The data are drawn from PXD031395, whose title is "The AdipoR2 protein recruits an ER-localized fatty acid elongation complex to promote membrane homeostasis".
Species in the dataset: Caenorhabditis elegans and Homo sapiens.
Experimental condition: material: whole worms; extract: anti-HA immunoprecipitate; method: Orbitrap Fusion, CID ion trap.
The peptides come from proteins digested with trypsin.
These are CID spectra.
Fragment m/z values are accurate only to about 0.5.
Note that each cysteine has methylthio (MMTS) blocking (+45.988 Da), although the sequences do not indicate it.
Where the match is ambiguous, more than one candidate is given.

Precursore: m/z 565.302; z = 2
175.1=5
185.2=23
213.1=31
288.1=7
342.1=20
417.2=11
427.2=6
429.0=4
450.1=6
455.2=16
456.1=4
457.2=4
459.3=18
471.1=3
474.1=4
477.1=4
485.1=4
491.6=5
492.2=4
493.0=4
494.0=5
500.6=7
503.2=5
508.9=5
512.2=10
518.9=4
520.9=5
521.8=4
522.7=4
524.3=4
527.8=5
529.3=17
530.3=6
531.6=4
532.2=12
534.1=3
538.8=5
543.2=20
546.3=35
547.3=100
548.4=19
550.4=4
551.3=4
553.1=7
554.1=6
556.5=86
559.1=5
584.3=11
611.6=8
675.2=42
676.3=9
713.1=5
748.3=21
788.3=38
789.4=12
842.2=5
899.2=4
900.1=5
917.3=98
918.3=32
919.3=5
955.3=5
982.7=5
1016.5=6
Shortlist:
* QRGLEEELR, probability 98%
PTMs: none
Molecular formula: C46H80N16O17
Theoretical neutral mass: 1128.5887 Da
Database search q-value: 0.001
From protein: Coiled-coil domain-containing protein 88B (CCDC88B, A6NC98)
Protein positions: 1151-1159
Precursor neutral mass: 1128.589 Da
Interpreted peaks:
- 175.1: y1
- 288.1: y2
- 342.1: b3
- 417.2: y3
- 427.2: a4
- 455.2: b4
- 456.1: b4 iso1
- 529.3: y4-NH3
- 530.3: y4-NH3 iso1
- 546.3: y4
- 556.5: p-H2O²⁺
- 584.3: b5
- 675.2: y5
- 676.3: y5 iso1
- 788.3: y6
- 789.4: y6 iso1